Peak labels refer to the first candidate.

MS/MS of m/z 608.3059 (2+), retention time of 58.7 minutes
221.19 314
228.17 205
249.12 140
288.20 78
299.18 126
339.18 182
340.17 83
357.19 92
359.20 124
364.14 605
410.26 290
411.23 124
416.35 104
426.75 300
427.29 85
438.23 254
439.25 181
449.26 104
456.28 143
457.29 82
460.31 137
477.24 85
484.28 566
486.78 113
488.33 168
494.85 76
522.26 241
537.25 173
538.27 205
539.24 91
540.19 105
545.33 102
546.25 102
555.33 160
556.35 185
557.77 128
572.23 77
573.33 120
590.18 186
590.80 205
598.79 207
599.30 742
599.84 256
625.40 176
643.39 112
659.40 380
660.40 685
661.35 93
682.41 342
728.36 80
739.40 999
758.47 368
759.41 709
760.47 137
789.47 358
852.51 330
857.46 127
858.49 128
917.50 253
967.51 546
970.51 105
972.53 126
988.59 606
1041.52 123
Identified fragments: 359.20 is y3, 488.33 is y4, 625.40 is y5, 682.41 is y6, 739.40 is y7, 852.51 is y8, 426.75 is y8 2+, 967.51 is y9, 484.28 is y9 2+, 557.77 is y10 2+, 249.12 is b2, 364.14 is b3, 477.24 is b4, 728.36 is b7, 857.46 is b8, 970.51 is b9, 1041.52 is b10, 228.17 is y2-H2O, 573.33 is b6-H2O, 221.19 is a2, 449.26 is a4, 599.30 is precursor-H2O 2+
Suggested sequence: TFDLGGHEIAR
ID confidence: 99%
Not ruled out: none close
Molecular formula: C53H82N16O17 | Monoisotopic mass: 1214.6044 Da | Precursor error: -5.9 ppm | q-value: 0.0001 | Precursor neutral mass: 1214.597 Da

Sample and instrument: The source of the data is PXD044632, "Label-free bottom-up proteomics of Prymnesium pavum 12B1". Origin (species): Prymnesium parvum. Experimental condition: strain: 12B1; material: lyophilized cell pellet; extract: tryptic peptides (urea/SDS lysate). Enzymatic digestion was performed using trypsin. Data were collected with CID fragmentation on Orbitrap Fusion. Fragments were measured at unit resolution, so match them within 0.5 m/z.